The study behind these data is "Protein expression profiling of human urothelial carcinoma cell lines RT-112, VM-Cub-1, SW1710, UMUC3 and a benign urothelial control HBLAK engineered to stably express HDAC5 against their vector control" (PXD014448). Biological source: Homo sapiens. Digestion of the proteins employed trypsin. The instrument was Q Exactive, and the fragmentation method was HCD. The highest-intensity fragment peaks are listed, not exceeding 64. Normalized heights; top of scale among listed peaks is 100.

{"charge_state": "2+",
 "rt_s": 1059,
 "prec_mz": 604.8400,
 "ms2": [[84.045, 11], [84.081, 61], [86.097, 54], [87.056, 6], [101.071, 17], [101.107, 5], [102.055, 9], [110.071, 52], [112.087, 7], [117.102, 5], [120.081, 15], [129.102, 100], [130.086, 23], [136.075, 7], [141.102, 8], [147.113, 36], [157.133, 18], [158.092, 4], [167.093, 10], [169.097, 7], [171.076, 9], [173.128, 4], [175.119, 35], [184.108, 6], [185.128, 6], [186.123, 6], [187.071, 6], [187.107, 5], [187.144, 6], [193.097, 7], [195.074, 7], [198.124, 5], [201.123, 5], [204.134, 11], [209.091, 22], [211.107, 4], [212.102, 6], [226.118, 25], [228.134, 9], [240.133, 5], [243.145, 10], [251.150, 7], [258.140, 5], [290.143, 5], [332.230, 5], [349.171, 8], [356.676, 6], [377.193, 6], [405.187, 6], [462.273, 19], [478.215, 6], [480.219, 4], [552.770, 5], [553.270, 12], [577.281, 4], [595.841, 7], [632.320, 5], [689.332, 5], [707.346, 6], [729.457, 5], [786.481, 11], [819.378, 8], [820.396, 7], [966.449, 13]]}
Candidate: EGVHGGLINK(cam)K
Reliability: 65%
Could also be: EGVH(cam)GGLINKK (5%); none of these (30%)
Same sequence; the site is what is uncertain.
Neutral mass: 1207.665 Da
Annotation, taking the likeliest candidate:
y1 +K: 147.113
y2 +K(cam): 332.230
y6: 729.457
y7 +G: 786.481
y8 2+ +H: 462.273
b2 +EG: 187.071
b5 +VHG: 480.219
y1-H2O: 129.102
y1-NH3: 130.086
b4-H2O: 405.187
a1: 102.055
GGL internal: 228.134
imm E-H2O: 84.045
imm K-NH3: 84.081
imm L/I: 86.097
imm N: 87.056
imm K: 101.107
imm H: 110.071